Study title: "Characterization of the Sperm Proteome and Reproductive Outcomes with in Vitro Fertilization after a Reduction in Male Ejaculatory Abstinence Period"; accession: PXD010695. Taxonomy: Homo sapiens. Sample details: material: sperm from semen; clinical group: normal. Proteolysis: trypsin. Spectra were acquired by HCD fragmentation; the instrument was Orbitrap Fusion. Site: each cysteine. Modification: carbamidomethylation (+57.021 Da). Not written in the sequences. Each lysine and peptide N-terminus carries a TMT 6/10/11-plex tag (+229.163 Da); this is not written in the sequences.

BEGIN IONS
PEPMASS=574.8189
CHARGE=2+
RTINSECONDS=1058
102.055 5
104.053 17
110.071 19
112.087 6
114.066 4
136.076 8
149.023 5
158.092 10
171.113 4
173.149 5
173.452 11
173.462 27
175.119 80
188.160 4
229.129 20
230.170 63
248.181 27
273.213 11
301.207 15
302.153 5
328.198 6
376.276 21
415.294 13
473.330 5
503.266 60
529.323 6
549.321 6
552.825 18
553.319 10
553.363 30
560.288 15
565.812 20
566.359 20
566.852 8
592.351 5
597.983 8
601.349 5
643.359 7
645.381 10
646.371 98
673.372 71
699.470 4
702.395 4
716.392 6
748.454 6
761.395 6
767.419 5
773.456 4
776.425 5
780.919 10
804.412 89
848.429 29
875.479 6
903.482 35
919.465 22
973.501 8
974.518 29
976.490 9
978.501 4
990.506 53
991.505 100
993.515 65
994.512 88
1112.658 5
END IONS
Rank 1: ASDGIMVAR - 0.99
Modifications: only the fixed ones
Precursor mass error: +0.9 ppm
Share of listed intensity explained: 51%
Backbone bonds with an ion: 8 of 8
Taxon: Homo sapiens
Neutral mass: 1147.623 Da
Termini: one end was not made by the enzyme
Explained peaks:
  104.05 Imm-M
  112.09 Imm-R-NH3
  158.09 y1-NH3
  171.11 int(GI)
  175.12 y1
  229.13 y2-NH3
  230.17 whole tag
  273.21 a1
  301.21 b1
  302.15 int(GIM)
  328.20 y3-NH3
  503.27 b3
  560.29 b4
  565.81 precursor-H2O(2+)
  645.38 a5
  646.37 y6
  673.37 b5
  761.40 y7
  804.41 b6
  848.43 y8
  903.48 b7
  974.52 b8